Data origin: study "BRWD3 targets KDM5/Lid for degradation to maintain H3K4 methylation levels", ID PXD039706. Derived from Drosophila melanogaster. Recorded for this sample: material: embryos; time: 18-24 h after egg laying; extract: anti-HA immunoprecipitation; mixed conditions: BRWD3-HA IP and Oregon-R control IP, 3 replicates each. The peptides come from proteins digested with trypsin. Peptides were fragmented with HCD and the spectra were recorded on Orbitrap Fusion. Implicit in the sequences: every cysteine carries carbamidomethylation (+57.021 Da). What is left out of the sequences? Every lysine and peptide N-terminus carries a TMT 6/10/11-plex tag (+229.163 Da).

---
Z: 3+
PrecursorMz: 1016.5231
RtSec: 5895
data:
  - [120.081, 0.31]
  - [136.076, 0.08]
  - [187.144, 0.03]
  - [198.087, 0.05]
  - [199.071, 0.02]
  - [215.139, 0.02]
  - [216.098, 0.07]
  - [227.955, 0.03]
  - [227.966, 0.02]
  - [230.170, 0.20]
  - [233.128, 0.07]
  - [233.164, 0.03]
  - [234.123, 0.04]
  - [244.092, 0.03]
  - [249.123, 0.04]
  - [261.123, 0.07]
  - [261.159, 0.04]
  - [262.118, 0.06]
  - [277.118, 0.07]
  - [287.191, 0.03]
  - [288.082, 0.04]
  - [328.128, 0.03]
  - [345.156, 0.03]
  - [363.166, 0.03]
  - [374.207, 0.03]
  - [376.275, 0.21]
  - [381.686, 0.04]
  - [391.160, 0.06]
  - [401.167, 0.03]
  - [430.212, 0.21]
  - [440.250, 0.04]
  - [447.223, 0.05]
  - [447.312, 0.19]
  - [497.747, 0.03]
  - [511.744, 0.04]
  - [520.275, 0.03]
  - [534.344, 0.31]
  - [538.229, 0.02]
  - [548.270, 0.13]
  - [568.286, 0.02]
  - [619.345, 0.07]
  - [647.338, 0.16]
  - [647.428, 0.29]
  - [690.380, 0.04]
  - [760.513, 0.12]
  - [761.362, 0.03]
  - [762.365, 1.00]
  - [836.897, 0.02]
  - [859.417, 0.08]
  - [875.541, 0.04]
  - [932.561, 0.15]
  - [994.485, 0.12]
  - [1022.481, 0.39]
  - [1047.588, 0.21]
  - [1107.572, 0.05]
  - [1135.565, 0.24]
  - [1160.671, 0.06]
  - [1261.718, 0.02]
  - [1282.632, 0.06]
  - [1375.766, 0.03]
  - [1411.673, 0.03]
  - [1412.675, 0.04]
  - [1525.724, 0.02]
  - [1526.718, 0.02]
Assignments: y1 (376.275); y2 (447.312); y3 (534.344); y4 (647.428); y5 (760.513); y6 (875.541); y7 (932.561); y8 (1047.588); y9 (1160.671); y10 (1261.718); y11 (1375.766); b1 (287.191); b2 (447.223); b3 (548.270); b4 (647.338); b5 (762.365); b6 (859.417); b7 (1022.481); b8 (1135.565); b9 (1282.632); b10 (1411.673); b11 (1525.724); a3 (520.275); a4 (619.345); a7 (994.485); a8 (1107.572); internal TI-CO (187.144); internal NT-H2O (198.087); internal TI (215.139); internal NT (216.098); internal PY-CO (233.128); internal LF-CO (233.164); internal NF-CO (234.123); internal EN (244.092); internal FE-CO (249.123); internal PY (261.123); internal LF (261.159); internal NF (262.118); internal FE (277.118); internal DGD (288.082); internal FNT-H2O (345.156); internal FNT (363.166); internal PYL (374.207); internal FEN (391.160); internal IDGD (401.167); internal FENF (538.229); imm(F) (120.081); imm(Y) (136.076); cleaved tag (230.170); b10 isotope (1412.675); b11 isotope (1526.718)
Proposed peptide: GCTVDPYLFENFNTIDGDILSAK
How sure: 0.99
Other candidates: nothing close
PTMs: only the fixed ones
Elemental formula: C131[13C]8H213N29[15N]2O43S
Precursor mass error: +3.7 ppm
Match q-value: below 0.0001
Order taken from the database: none